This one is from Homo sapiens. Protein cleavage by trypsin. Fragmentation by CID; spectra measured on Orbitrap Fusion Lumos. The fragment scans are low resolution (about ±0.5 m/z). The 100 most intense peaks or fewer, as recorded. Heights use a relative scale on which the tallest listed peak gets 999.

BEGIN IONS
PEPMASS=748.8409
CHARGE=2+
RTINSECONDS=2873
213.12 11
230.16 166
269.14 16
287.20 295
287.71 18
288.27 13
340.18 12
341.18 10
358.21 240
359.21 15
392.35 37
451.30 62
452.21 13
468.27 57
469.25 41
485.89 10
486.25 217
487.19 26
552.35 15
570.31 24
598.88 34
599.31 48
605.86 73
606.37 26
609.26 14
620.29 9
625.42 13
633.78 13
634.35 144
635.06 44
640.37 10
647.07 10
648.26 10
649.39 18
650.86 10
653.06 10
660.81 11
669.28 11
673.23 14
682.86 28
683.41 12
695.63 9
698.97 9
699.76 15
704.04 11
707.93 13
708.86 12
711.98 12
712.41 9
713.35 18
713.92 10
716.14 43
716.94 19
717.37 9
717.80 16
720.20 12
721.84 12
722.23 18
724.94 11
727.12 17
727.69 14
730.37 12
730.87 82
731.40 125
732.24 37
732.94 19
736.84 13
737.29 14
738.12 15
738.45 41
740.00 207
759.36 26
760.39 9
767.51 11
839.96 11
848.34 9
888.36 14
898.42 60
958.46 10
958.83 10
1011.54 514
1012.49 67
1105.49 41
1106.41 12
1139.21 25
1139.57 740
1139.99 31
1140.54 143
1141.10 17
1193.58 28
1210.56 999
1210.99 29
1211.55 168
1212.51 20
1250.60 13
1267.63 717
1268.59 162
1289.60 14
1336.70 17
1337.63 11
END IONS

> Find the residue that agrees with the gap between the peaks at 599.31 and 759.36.
A gap of 160.05 fits cysteine (C) with carbamidomethylation, residue mass 160.03.

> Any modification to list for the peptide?
Yes, the peptide carries a TMTpro tag on the N-terminus, carbamidomethylation on C2 and carbamidomethylation on C5.

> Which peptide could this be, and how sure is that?
[TMTpro]-SC[Carbamidomethyl]GEC[Carbamidomethyl]IQAGPN [99%]

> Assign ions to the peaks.
230.16	y2
287.20	y3
358.21	y4
359.21	y4 iso1
392.35	b1
468.27	y5-H2O
486.25	y5
487.19	y5 iso1
599.31	y6
738.45	b4
740.00	precursor-H2O^2
759.36	y7
760.39	y7 iso1
898.42	b5
1011.54	b6
1012.49	b6 iso1
1105.49	y10
1106.41	y10 iso1
1139.57	b7
1193.58	b8-NH3
1210.56	b8
1267.63	b9
1268.59	b9 iso1

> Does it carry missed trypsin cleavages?
The peptide contains none.

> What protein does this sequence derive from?
Integrin beta-1 (ITGB1, P05556), residues 34 to 44.